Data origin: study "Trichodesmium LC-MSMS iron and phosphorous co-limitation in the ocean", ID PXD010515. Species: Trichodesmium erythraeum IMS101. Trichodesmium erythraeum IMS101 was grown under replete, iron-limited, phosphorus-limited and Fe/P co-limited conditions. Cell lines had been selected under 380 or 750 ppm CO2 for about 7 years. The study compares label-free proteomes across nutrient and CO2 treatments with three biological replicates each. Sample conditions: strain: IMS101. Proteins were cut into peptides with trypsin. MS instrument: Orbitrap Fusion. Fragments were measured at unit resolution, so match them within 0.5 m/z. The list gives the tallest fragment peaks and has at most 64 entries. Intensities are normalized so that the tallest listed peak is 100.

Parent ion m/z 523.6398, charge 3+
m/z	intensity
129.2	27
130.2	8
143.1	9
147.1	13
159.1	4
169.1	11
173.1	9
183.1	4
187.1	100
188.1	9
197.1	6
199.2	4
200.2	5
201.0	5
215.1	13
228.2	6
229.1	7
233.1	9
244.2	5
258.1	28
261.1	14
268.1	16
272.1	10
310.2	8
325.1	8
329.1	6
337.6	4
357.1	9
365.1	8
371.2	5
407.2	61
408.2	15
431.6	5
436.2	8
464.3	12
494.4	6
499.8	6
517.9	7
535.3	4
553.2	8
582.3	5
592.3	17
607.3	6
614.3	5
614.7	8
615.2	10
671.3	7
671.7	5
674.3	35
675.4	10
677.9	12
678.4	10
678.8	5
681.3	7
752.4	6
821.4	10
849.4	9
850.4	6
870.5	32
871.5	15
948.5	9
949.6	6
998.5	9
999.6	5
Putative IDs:
1. TLGAEVKPVPAVPYK 0.99
Modifications: none | Elemental formula: C74H121N17O20 | Monoisotopic mass: 1567.8974 Da | Matched intensity: 55% | Backbone bonds with an ion: 8 of 14 | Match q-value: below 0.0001 | Protein match: cysteine synthase (Tery_4742, Q10VM5) | Residues: 108-122 | Measured neutral mass: 1567.898 Da | Order not fixed by the main ion series: T1-L2, A4-V6, P8-V9, P10-V12
Marked peaks: y1 at 147.1, y2 at 310.2, y3 at 407.2, y6 at 674.3, y6++ at 337.6, y8 at 870.5, y8++ at 436.2, y9 at 998.5, y9++ at 499.8, y13++ at 677.9, b2 at 215.1, b3 at 272.1, y1-H2O at 129.2, b2-H2O at 197.1, b4-H2O at 325.1, b6-H2O at 553.2, b7-H2O at 681.3, a2 at 187.1, a3 at 244.2, y3 isotope at 408.2, y6 isotope at 675.4, y8 isotope at 871.5, y9 isotope at 999.6